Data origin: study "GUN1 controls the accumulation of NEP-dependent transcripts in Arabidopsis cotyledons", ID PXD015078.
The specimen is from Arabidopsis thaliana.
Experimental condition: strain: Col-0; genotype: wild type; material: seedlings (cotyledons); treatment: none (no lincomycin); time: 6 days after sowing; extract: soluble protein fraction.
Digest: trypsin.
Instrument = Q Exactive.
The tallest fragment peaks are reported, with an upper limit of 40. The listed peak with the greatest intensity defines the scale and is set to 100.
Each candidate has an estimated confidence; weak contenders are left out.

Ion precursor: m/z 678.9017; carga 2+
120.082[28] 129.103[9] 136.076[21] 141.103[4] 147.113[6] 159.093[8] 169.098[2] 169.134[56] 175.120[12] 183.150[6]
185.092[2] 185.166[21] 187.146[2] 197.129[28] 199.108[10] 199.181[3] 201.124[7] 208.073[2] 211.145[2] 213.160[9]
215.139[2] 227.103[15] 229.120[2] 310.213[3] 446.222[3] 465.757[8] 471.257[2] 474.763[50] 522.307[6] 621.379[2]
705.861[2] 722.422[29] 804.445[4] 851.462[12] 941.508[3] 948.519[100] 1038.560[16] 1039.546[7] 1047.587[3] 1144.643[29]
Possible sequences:
#1 LVPVPETVTVFR	99%
Mods: none; Theoretical neutral mass: 1355.7813 Da; Mass error: +5.6 ppm; Explained intensity: 80%; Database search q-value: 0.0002; Measured neutral mass: 1355.789 Da
Fragment ions:
mz,ion
948.519,y8
169.134,int VP-CO
474.763,y8²⁺
722.422,y6
1144.643,y10
197.129,int VP
120.082,immonium F
185.166,a2
227.103,int PE
851.462,y7
175.120,y1
199.108,int PE-CO
213.160,b2
465.757,y8-H2O²⁺
201.124,int TV
522.307,y4
310.213,b3
1047.587,y9
621.379,y5